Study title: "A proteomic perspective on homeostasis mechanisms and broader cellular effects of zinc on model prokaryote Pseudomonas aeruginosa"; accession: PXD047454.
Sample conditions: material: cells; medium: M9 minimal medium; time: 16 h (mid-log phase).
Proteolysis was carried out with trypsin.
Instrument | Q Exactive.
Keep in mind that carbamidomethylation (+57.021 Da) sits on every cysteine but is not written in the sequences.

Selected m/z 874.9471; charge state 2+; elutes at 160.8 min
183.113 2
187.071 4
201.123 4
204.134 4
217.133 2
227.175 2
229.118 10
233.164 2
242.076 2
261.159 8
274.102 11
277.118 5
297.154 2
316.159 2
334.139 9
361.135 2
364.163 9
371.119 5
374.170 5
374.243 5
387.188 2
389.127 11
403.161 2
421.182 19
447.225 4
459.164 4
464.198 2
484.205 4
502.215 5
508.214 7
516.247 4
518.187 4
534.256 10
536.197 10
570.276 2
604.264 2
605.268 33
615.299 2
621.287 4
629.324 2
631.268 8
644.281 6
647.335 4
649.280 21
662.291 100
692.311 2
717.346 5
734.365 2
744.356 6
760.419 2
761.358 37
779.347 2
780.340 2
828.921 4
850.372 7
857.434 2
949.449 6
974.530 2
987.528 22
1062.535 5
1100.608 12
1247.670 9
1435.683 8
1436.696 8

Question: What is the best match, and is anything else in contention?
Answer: IDSGEFLILVGPSGCGK
Chance of being right: 0.99
Other candidates: n/a

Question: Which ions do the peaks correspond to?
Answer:
187.071,internal-GE
201.123,a(2)
204.134,y(2)
227.175,internal-LI
229.118,b(2)
233.164,internal-FL-CO
261.159,internal-FL
274.102,internal-SGE
277.118,internal-EF
334.139,internal-GEF
364.163,y(3)
374.243,internal-FLI
389.127,internal-DSGE
421.182,y(4)
447.225,internal-GEFL
459.164,internal-PSGCG
484.205,b(5)-H2O
502.215,b(5)
508.214,y(5)
605.268,y(6)
621.287,a(6)
631.268,b(6)-H2O
644.281,y(7)-H2O
649.280,b(6)
662.291,y(7)
744.356,b(7)-H2O
761.358,y(8)
857.434,b(8)-H2O
987.528,y(10)
1100.608,y(11)
1247.670,y(12)

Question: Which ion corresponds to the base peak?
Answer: m/z 662.291 is y(7): the last 7 residues (GPSGCGK), charge 1+.